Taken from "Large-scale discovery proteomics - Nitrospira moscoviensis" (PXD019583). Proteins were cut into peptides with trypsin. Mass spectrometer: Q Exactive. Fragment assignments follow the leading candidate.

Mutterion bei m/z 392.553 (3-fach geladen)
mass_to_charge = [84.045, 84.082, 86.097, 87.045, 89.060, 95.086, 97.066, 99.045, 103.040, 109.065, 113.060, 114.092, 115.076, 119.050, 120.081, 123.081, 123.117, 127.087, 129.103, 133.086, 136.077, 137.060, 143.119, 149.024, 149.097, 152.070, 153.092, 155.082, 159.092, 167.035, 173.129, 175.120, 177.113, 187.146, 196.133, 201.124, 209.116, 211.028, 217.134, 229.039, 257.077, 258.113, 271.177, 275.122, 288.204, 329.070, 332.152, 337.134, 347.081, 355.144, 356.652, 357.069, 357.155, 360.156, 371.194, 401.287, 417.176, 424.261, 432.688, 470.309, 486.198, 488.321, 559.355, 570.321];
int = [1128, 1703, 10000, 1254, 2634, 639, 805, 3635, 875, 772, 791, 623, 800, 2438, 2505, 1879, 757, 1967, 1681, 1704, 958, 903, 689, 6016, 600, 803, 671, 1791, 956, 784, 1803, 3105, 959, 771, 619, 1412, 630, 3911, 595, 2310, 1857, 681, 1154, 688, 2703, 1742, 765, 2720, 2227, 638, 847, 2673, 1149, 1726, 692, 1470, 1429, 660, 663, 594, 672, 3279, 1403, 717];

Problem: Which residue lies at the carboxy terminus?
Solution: R (arginine).

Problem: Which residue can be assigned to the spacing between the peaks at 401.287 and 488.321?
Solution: The two peaks differ by 87.034; this matches serine (S), residue mass 87.032.

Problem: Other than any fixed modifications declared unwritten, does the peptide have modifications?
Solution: Modifications to report: none.

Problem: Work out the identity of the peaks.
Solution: 175.12 = y_1, 288.20 = y_2, 401.29 = y_3, 488.32 = y_4, 559.36 = y_5, 155.08 = b_2, 417.18 = b_4, 271.18 = y_2-NH3, 470.31 = y_4-H2O, 127.09 = a_2, 360.16 = internal PFD, 86.10 = imm L/I, 120.08 = imm F

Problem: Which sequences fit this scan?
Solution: GPFDLSASLLR (99%)

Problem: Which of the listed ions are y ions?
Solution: y1, y2, y3, y4 and y5.